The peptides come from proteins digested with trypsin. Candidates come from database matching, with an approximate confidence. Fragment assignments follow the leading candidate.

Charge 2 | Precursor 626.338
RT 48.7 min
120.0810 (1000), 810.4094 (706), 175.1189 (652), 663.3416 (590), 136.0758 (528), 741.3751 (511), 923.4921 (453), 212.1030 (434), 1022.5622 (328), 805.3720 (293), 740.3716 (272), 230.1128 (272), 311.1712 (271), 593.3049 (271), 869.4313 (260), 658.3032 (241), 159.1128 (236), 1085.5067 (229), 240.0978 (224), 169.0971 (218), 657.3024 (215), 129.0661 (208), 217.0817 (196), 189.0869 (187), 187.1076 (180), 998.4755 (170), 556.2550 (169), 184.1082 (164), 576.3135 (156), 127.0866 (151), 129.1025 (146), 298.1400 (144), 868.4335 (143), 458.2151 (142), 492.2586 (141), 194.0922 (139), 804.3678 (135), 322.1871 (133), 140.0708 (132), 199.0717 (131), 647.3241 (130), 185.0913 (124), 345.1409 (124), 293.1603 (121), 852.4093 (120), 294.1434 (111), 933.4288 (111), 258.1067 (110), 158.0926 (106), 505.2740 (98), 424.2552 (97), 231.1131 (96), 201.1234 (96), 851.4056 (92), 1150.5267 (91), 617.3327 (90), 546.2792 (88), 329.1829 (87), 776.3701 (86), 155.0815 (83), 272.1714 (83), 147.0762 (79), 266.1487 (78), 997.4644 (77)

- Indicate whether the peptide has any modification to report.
  No, none to report.

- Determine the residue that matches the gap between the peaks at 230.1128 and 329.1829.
  A residue mass of 99.0684, that of valine (V), matches the observed gap of 99.0701.

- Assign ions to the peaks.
  y1+ +R (175.1189), y4+ +TQT (505.2740), y5+ +A (576.3135), y6+ +S (663.3416), y7+ +F (810.4094), y8+ +L (923.4921), y9+ +V (1022.5622), b2+ +QT (230.1128), b3+ +V (329.1829), y1-NH3+ (158.0926), b2-H2O+ (212.1030), b3-H2O+ (311.1712), b4-H2O+ (424.2552), parent-H2O++ (617.3327), immonium F (120.0810)

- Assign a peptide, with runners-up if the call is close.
  QTVLFSATQTR [99%]

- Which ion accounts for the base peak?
  Ion: immonium F. m/z: 120.0810. Corresponds to the immonium ion of phenylalanine.

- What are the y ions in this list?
  y1, y4, y5, y6, y7, y8 and y9.

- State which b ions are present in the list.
  b2 and b3.